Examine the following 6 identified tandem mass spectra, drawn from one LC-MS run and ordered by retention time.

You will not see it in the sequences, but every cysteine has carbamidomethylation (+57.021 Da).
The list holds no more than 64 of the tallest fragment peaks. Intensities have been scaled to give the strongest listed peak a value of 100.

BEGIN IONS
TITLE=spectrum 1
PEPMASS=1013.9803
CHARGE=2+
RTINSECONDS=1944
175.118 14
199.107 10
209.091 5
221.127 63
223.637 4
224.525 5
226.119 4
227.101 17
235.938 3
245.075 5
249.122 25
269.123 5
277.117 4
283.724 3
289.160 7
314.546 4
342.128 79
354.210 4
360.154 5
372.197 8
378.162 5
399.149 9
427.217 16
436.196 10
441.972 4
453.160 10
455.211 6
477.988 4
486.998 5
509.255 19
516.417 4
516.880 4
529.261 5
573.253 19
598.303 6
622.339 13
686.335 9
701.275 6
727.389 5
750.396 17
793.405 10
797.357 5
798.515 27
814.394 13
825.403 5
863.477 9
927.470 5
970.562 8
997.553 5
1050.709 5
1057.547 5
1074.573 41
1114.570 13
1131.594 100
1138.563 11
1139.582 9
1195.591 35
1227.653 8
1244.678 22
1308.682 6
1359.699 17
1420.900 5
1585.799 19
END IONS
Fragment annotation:
| m/z | ion |
|---|---|
| 175.118 | y(1) +R |
| 289.160 | y(2) +N |
| 436.196 | y(3) +M(+15.99) |
| 573.253 | y(4) +H |
| 686.335 | y(5) +L |
| 814.394 | y(6) +Q |
| 927.470 | y(7) +I |
| 1138.563 | y(9) +PN |
| 1195.591 | y(10) +G |
| 598.303 | y(10)^2 |
| 1308.682 | y(11) +I |
| 825.403 | y(14)^2 +PED |
| 249.122 | b(2) +TF |
| 378.162 | b(3) +E |
| 372.197 | y(3)-64 |
| 509.255 | y(4)-64 |
| 622.339 | y(5)-64 |
| 750.396 | y(6)-64 |
| 797.357 | y(6)-17 |
| 863.477 | y(7)-64 |
| 1074.573 | y(9)-64 |
| 1131.594 | y(10)-64 |
| 1244.678 | y(11)-64 |
| 1359.699 | y(12)-64 |
| 1585.799 | y(14)-64 |
| 793.405 | y(14)-64^2 |
| 360.154 | b(3)-18 |
| 701.275 | b(6)-18 |
| 221.127 | a(2) |
| 269.123 | int(GPN) |
| 342.128 | int(PED) |
| 455.211 | int(PEDI) |
Proposed peptides:
1) TFEPEDIGPNIQLHM(+15.99)NR (99%)
Explained intensity: 74%
Cleavages seen: 12 of 16

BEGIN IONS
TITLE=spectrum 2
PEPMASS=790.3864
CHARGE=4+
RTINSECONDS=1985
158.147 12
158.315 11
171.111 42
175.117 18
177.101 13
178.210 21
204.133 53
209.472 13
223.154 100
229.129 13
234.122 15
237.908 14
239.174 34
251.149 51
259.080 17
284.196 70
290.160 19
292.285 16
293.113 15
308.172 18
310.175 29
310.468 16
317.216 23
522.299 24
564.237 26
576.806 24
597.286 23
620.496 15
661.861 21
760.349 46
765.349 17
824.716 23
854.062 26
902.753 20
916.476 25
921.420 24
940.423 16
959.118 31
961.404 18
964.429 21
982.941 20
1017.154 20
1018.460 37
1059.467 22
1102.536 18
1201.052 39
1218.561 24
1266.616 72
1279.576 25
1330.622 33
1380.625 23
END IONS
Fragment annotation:
| m/z | ion |
|---|---|
| 310.175 | y(2) +YK |
| 597.286 | y(5) +ESA |
| 760.349 | y(6) +Y |
| 1102.536 | y(9) +DKV |
| 1380.625 | y(11) +YD |
| 982.941 | y(17)^2 |
| 1018.460 | y(18)^2 +A |
| 1279.576 | y(24)^2 |
| 921.420 | y(26)^3 +GF |
| 959.118 | y(27)^3 +L |
| 171.111 | b(2) +IG |
| 284.196 | b(3) +I |
| 308.172 | int(GHL) |
Proposed peptides:
1) IGILGFSAGGHLASTASTHYDDKVYESAYK (90%)
Explained intensity: 30%
Cleavages seen: 11 of 29

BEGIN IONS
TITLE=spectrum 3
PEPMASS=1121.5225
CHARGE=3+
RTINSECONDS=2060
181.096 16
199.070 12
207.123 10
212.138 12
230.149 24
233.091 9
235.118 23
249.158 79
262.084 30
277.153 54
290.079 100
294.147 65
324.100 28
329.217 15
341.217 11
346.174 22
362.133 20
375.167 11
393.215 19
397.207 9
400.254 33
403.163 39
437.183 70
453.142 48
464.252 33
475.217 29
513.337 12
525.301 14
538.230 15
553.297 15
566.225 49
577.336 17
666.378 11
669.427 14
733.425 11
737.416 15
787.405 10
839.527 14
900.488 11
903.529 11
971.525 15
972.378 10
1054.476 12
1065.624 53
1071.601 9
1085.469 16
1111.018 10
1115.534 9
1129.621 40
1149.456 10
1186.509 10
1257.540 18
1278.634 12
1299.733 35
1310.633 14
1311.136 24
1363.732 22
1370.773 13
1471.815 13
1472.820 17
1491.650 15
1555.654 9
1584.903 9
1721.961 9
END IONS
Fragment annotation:
| m/z | ion |
|---|---|
| 294.147 | y(2) +M(+15.99)K |
| 393.215 | y(3) +V |
| 464.252 | y(4) +A |
| 577.336 | y(5) +I |
| 733.425 | y(7) +GV |
| 903.529 | y(9) +GI |
| 1129.621 | y(11) +PE |
| 1363.732 | y(13) +PH |
| 277.153 | b(2) +IY |
| 437.183 | b(3) +C |
| 566.225 | b(4) +E |
| 230.149 | y(2)-64 |
| 329.217 | y(3)-64 |
| 400.254 | y(4)-64 |
| 513.337 | y(5)-64 |
| 669.427 | y(7)-64 |
| 839.527 | y(9)-64 |
| 1065.624 | y(11)-64 |
| 1299.733 | y(13)-64 |
| 1370.773 | y(14)-64 |
| 1471.815 | y(15)-64 |
| 1584.903 | y(16)-64 |
| 1721.961 | y(17)-64 |
| 249.158 | a(2) |
| 538.230 | a(4) |
| 1115.534 | precursor-18^3 |
| 262.084 | int(GGM(+15.99)) |
| 341.217 | int(GVIA) |
| 397.207 | int(PEGI) |
| 403.163 | int(CEI) |
| 453.142 | int(YCE) |
| 553.297 | int(PEGIGV) |
| 1472.820 | y(15)-64 13C |
Proposed peptides:
1) IYCEIGGGGM(+15.99)SSDAYHLTAPHPEGIGVIAVM(+15.99)K (90%)
Explained intensity: 63%
Cleavages seen: 11 of 31

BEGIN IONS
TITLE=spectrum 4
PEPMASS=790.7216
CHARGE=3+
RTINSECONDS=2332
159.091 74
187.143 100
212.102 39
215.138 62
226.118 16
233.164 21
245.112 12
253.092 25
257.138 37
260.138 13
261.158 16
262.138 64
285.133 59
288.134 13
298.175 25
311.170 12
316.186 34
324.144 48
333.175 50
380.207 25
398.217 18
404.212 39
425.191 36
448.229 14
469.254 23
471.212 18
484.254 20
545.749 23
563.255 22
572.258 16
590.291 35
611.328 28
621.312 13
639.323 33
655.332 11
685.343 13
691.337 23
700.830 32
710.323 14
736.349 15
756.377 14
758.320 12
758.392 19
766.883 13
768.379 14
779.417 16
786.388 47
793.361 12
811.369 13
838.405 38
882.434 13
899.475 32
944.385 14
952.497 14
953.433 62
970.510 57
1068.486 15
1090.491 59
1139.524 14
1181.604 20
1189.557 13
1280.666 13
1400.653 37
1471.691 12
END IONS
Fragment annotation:
| m/z | ion |
|---|---|
| 262.138 | y(2) +DK |
| 333.175 | y(3) +A |
| 404.212 | y(4) +A |
| 590.291 | y(5) +W |
| 691.337 | y(6) +T |
| 838.405 | y(7) +F |
| 953.433 | y(8) +D |
| 1090.491 | y(9) +H |
| 545.749 | y(9)^2 |
| 1189.557 | y(10) +V |
| 1400.653 | y(12) +PN |
| 700.830 | y(12)^2 |
| 1471.691 | y(13) +A |
| 736.349 | y(13)^2 |
| 215.138 | b(2) +TL |
| 316.186 | b(3) +T |
| 639.323 | b(5) +WH |
| 786.388 | b(6) +F |
| 899.475 | b(7) +I |
| 970.510 | b(8) +A |
| 1181.604 | b(10) +PN |
| 1280.666 | b(11) +V |
| 766.883 | b(13)^2 +HD |
| 245.112 | y(2)-17 |
| 298.175 | b(3)-18 |
| 484.254 | b(4)-18 |
| 621.312 | b(5)-18 |
| 768.379 | b(6)-18 |
| 952.497 | b(8)-18 |
| 882.434 | b(15)-17^2 |
| 187.143 | a(2) |
| 611.328 | a(5) |
| 758.392 | a(6) |
| 212.102 | int(PN) |
| 233.164 | int(FI-28) |
| 253.092 | int(HD) |
| 257.138 | int(HF-28) |
| 260.138 | int(TW-28) |
| 261.158 | int(FI) |
| 285.133 | int(HF) |
| 288.134 | int(TW) |
| 311.170 | int(PNV) |
| 324.144 | int(WH) |
| 398.217 | int(HFI) |
| 425.191 | int(TWH) |
| 448.229 | int(PNVH) |
| 469.254 | int(HFIA) |
| 471.212 | int(WHF) |
| 563.255 | int(PNVHD) |
| 572.258 | int(TWHF) |
| 710.323 | int(PNVHDF) |
| 159.091 | Imm-W |
Proposed peptides:
1) TLTWHFIAPNVHDFTWAADK (99%)
Explained intensity: 90%
Cleavages seen: 15 of 19

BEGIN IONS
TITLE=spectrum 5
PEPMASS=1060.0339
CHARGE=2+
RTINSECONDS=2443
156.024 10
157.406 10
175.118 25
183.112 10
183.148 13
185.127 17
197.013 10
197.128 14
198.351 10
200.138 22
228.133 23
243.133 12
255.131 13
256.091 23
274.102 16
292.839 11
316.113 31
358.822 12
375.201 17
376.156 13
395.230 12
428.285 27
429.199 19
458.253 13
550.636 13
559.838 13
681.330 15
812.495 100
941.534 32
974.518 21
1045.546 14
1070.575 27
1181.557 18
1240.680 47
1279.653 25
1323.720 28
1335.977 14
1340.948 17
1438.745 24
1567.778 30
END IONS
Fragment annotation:
| m/z | ion |
|---|---|
| 175.118 | y(1) +R |
| 812.495 | y(8) |
| 941.534 | y(9) +E |
| 1070.575 | y(10) +E |
| 1240.680 | y(12) +GL |
| 228.133 | b(2) +QV |
| 375.201 | b(3) +F |
| 1323.720 | y(13)-64 |
| 1438.745 | y(14)-64 |
| 200.138 | a(2) |
| 429.199 | int(GLEE) |
Proposed peptides:
1) QVFLEDM(+15.99)GLEEPGASVLIR (90%)
Explained intensity: 44%
Cleavages seen: 7 of 18

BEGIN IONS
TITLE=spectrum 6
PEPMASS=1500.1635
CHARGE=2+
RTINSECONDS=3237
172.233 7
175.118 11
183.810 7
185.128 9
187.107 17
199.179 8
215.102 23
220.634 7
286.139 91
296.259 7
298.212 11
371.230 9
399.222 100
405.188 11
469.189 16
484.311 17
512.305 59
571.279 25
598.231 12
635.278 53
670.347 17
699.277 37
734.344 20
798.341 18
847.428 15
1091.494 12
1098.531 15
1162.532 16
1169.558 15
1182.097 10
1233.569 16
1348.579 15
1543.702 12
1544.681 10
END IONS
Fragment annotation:
| m/z | ion |
|---|---|
| 175.118 | y(1) +R |
| 469.189 | y(3) +M(+15.99)M(+15.99) |
| 598.231 | y(4) +E |
| 699.277 | y(5) +T |
| 798.341 | y(6) +V |
| 215.102 | b(2) +DV |
| 286.139 | b(3) +A |
| 399.222 | b(4) +L |
| 512.305 | b(5) +L |
| 405.188 | y(3)-64 |
| 635.278 | y(5)-64 |
| 734.344 | y(6)-64 |
| 847.428 | y(7)-64 |
| 1091.494 | y(9)-64 |
| 1162.532 | y(10)-64 |
| 1233.569 | y(11)-64 |
| 187.107 | a(2) |
| 371.230 | a(4) |
| 484.311 | a(5) |
| 185.128 | int(AL) |
| 298.212 | int(ALL) |
Proposed peptides:
1) DVALLIDGEESWMQDAADELVTEM(+15.99)M(+15.99)R (90%)
Explained intensity: 79%
Cleavages seen: 9 of 25

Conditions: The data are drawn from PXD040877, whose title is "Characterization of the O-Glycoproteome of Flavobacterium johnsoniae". Sample source (organism): Flavobacterium johnsoniae UW101. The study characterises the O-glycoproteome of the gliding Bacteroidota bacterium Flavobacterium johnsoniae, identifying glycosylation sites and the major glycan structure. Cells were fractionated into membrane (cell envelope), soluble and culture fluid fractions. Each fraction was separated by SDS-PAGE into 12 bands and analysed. Protease for the digest: trypsin. The instrument was Orbitrap Fusion Lumos.